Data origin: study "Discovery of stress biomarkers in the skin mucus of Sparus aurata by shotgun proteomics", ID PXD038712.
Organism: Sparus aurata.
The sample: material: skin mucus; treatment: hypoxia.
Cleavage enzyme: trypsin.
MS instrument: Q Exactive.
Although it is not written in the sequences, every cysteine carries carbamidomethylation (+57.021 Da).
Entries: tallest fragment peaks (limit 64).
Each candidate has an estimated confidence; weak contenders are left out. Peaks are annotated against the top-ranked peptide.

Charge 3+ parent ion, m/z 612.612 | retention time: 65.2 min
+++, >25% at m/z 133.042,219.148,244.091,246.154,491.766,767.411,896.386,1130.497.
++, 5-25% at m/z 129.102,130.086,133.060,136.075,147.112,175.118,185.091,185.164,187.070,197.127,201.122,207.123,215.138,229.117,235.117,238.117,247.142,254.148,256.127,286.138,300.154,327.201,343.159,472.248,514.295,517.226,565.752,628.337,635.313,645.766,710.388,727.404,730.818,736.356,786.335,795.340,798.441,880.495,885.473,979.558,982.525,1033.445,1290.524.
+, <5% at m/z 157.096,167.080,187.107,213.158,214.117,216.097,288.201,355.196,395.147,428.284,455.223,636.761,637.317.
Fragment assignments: 175.118 y1, 246.154 y2, 472.248 y4, 635.313 y5, 736.356 y6, 896.386 y7, 1033.445 y8, 517.226 y8++, 1130.497 y9, 565.752 y9++, 1290.524 y10, 645.766 y10++, 730.818 y12++, 795.340 y13++, 247.142 b2, 455.223 y4-NH3, 636.761 y10-H2O++, 786.335 y13-H2O++, 219.148 a2, 187.070 internal-EG, 201.122 internal-VE-CO, 207.123 internal-PH-CO, 229.117 internal-VE, 235.117 internal-PH, 286.138 internal-VEG, 300.154 internal-EGI, 395.147 internal-CPH, 133.042 imm. C(cam), 136.075 imm. Y
Rank 1: FVEGICPHCTYPEAR
Assignment confidence: high
PTMs: only the fixed ones
Molecular formula: C80H118N22O24S2
Explained intensity: 57%
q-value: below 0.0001
From protein: Methionine--tRNA ligase, cytoplasmic (MARS1, A0A671Y775)
Protein positions: 402-416
Species: Sparus aurata
Stretches of unproven order: F1-V2, G4-I5, P12-E13
Likely co-fragmented peptide: ELPSAVNPELR, 2+, precursor 612.83. Ions: 288.201 y2, 514.295 y4, 628.337 y5, 727.404 y6, 798.441 y7, 885.473 y8, 982.525 y9